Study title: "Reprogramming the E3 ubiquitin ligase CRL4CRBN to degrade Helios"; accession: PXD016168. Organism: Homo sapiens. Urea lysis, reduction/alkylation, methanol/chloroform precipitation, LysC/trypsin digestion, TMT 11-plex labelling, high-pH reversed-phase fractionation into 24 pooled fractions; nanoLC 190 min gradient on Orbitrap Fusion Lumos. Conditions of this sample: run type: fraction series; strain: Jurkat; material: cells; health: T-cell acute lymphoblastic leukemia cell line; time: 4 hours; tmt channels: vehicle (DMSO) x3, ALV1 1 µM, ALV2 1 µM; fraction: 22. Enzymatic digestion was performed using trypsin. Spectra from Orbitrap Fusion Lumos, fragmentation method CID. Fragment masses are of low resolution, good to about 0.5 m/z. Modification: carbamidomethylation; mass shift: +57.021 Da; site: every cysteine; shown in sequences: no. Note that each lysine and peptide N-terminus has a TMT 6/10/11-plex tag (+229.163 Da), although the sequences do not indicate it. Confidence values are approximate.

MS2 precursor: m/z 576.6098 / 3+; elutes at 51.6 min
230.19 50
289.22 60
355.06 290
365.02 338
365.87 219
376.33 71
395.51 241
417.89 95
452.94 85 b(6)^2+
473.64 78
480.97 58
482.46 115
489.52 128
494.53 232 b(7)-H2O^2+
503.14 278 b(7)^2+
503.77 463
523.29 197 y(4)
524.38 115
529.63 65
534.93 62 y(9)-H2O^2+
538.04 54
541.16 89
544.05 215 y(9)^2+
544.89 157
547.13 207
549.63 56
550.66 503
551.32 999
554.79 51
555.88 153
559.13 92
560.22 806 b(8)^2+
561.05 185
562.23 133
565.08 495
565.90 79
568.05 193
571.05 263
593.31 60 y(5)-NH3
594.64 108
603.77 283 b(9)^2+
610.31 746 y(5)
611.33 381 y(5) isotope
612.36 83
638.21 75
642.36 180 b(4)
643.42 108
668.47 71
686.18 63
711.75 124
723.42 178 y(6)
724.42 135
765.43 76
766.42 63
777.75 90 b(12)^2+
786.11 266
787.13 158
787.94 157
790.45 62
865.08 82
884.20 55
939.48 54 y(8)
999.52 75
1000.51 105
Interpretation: SDPLM[Oxidation]DTLSSM[Oxidation]NR, probability 90%
Share of listed intensity explained: 33% | Bond coverage: 7 of 12 | Protein: Putative E3 ubiquitin-protein ligase UBR7 (UBR7, Q8N806) | Precursor neutral mass: 1726.808 Da | Residues whose order the peaks leave open: S1-L4, S10-N12